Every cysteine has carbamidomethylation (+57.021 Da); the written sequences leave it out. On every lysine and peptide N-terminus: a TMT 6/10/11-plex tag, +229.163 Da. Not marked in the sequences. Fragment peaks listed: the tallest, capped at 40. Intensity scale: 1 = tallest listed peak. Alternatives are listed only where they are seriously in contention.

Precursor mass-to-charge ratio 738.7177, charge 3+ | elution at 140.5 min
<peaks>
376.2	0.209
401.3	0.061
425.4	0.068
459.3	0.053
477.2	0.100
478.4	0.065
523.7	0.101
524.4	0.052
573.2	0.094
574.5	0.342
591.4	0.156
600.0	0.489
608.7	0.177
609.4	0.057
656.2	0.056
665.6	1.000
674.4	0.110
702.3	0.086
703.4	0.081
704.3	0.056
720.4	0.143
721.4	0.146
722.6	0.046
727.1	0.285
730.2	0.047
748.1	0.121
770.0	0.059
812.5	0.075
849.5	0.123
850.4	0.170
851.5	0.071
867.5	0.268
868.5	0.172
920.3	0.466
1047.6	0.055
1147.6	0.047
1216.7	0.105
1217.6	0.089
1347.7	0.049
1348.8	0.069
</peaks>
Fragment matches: 376.2 = y1 +K, 477.2 = y2 +T, 591.4 = y3 +N, 720.4 = y4 +E, 867.5 = y5 +F, 721.4 = y10^2+, 523.7 = b7^2+, 1147.6 = b8 +T, 574.5 = b8^2+, 1347.7 = b10 +SI, 674.4 = b10^2+, 748.1 = b11^2+ +F, 812.5 = b12^2+ +E, 920.3 = b14^2+ +NT, 459.3 = y2-H2O, 702.3 = y4-H2O, 849.5 = y5-H2O, 850.4 = y5-NH3, 665.6 = b10-H2O^2+, 851.5 = y5-NH3 iso1, 868.5 = y5 iso1
Best match: DLADECLTSIFENTK, 99%
PTMs: only the fixed ones
Elemental formula: C90[13C]8H158N20[15N]2O33S
Precursor error: +1.0 ppm
Matched intensity: 67%
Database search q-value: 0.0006
Protein: Uncharacterized protein (PAPYR_3089, A0ABQ8URW2)
Protein positions: 119-133
Species: Paratrimastix pyriformis
Neutral mass: 2213.131 Da

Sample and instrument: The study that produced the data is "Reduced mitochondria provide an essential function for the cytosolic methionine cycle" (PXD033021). Biological source: Paratrimastix pyriformis. Conditions of this sample: material: cells; tmt channels: differential centrifugation subcellular fractions (LOPIT). Proteins were subjected to digestion with trypsin. Instrument used: Orbitrap Fusion. Fragmentation used: CID. Fragment m/z values are accurate only to about 0.5.